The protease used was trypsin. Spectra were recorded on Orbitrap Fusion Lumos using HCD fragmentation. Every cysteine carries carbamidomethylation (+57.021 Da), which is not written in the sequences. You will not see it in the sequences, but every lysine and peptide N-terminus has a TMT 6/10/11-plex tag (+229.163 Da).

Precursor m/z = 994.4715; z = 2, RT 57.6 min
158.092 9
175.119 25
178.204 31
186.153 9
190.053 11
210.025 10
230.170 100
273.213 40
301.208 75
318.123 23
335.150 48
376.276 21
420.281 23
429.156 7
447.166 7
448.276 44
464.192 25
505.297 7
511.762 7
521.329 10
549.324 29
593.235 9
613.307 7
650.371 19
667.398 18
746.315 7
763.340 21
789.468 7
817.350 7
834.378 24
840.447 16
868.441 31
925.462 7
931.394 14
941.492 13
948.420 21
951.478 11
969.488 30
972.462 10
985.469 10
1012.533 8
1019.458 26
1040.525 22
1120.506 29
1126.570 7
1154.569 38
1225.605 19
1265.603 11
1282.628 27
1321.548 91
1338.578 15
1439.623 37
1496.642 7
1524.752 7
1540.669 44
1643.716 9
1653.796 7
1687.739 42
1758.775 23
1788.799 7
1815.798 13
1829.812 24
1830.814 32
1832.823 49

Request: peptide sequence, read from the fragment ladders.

With m/z 994.4715 and charge 2+, the precursor has a neutral mass of 1986.928 Da.

We read the y series from the C-terminus, starting from water plus a proton (19.018):
y1 175.119: +156.101 = R
y2 335.150: +160.031 = C(+57.02)
y3 464.192: +129.042 = E
y4 593.235: +129.043 = E
y6 763.340: +170.105 = a gap consistent with A + V, or G + L/I
y7 834.378: +71.038 = A
y8 948.420: +114.042 = N
y9 1019.458: +71.038 = A
y10 1120.506: +101.048 = T
y? 1338.578: +218.072 = a gap consistent with A + M(+15.99), or M + S
y? 1439.623: +101.045 = T
y? 1540.669: +101.046 = T
y? 1687.739: +147.070 = F
The last y ion falls 300.20 short of MH+, which corresponds to A with the terminal +229.16

In the b series, reading runs from the N-terminus and begins at a proton (1.007):
b1 301.208: +300.201 = A with the terminal +229.16
b2 448.276: +147.068 = F
b3 549.324: +101.048 = T
b4 650.371: +101.047 = T
b? 868.441: +218.070 = a gap consistent with A + M(+15.99), or M + S
b? 969.488: +101.047 = T
b? 1040.525: +71.037 = A
b? 1154.569: +114.044 = N
b? 1225.605: +71.036 = A
b? 1282.628: +57.023 = G
b? 1524.752: +242.124 = a gap consistent with E + L/I
b? 1653.796: +129.044 = E
Spacing between the final b ion and MH+ minus water: 316.13 = a gap consistent with C(+57.02) + R

b 1282.628 plus y 593.235 differs from the neutral mass plus two protons by 113.08 = L/I

The steps fix AFTT(218.070 Da)TANAGLEECR, where a mass stands for residues that they leave open. I and L are not distinguished.

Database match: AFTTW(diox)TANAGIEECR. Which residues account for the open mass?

The gap of 218.070 is W(diox), calculated 218.069.
Peptide mass: 1986.931 Da (calculated).

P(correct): 90%
Marked peaks: 158.092 y1-NH3, 175.119 y1, 230.170 cleaved tag, 273.213 a1, 301.208 b1, 318.123 y2-NH3, 335.150 y2, 420.281 a2, 447.166 y3-NH3, 448.276 b2, 464.192 y3, 521.329 a3, 549.324 b3, 593.235 y4, 650.371 b4, 746.315 y6-NH3, 763.340 y6, 817.350 y7-NH3, 834.378 y7, 840.447 a5, 868.441 b5, 931.394 y8-NH3, 941.492 a6, 948.420 y8, 951.478 b6-H2O, 969.488 b6, 985.469 p-H2O^2+, 1012.533 a7, 1019.458 y9, 1040.525 b7, 1120.506 y10, 1126.570 a8, 1154.569 b8, 1225.605 b9, 1265.603 b10-NH3, 1282.628 b10, 1321.548 y11-NH3, 1338.578 y11, 1439.623 y12, 1524.752 b12, 1540.669 y13, 1653.796 b13, 1687.739 y14